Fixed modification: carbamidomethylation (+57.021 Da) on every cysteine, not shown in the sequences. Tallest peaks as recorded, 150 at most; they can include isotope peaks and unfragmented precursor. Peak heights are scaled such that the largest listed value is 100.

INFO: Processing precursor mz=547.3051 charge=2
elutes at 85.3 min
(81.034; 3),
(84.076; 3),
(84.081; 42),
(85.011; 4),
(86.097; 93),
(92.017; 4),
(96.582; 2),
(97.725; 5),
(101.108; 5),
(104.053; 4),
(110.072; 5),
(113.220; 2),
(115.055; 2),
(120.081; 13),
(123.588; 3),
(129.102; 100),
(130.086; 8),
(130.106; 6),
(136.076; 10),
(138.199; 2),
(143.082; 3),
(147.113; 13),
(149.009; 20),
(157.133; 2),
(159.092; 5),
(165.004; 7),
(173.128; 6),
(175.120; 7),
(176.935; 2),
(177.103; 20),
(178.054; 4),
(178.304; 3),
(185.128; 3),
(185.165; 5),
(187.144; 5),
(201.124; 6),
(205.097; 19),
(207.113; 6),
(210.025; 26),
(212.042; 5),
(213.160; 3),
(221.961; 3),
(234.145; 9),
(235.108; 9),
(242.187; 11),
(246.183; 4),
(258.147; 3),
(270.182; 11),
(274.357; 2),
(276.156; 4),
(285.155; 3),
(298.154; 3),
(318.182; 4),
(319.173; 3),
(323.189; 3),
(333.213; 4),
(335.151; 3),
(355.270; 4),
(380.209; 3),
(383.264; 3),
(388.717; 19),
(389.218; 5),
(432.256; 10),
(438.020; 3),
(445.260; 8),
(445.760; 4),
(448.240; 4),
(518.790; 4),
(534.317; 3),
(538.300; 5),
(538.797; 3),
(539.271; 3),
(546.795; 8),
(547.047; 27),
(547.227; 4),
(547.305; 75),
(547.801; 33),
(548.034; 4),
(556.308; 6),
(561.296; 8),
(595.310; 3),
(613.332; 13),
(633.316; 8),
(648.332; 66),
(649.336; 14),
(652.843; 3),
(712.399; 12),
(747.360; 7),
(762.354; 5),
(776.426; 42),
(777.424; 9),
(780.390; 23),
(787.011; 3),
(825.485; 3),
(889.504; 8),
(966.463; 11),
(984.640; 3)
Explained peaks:
| m/z | ion |
|---|---|
| 175.12 | y1 |
| 319.17 | y3 |
| 432.26 | y4 |
| 561.30 | y5 |
| 648.33 | y6 |
| 776.43 | y7 |
| 388.72 | y7 2+ |
| 889.50 | y8 |
| 445.26 | y8 2+ |
| 518.79 | y9 2+ |
| 205.10 | b2 |
| 318.18 | b3 |
| 380.21 | y7-NH3 2+ |
| 177.10 | a2 |
| 538.30 | parent-H2O 2+ |
| 547.31 | parent 2+ |
| 258.15 | LGS internal |
| 84.08 | immonium K-NH3 |
| 86.10 | immonium L/I |
| 101.11 | immonium K |
| 120.08 | immonium F |
| 389.22 | y7 2+ M+1 |
| 445.76 | y8 2+ M+1 |
| 538.80 | parent-H2O 2+ M+1 |
| 649.34 | y6 M+1 |
| 777.42 | y7 M+1 |
Likeliest peptide: GFIKSELGSR
Confidence in the match: 99%
Other possibilities: none
Elemental formula: C48H80N14O15
Mass error: +2.6 ppm
Bonds covered: 8 of 9
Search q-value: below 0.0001
Observed mass: 1092.596 Da
Residues the ladder does not order: G8-S9
Likely co-fragmented peptide: KWFGQDVSK [z=2] - y1 147.11, y2 234.15, y3 333.21, y4 448.24, b6 762.35, y7 780.39, y8 966.46

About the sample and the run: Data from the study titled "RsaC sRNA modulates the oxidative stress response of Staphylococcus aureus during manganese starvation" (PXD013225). The specimen is from Staphylococcus aureus. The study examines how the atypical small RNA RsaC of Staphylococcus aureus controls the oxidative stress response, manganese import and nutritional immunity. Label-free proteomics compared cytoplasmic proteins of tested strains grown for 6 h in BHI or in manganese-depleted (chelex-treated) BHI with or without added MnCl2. The sample: material: cytoplasmic proteins; method: label-free nanoLC-MS/MS. Cleavage enzyme: trypsin.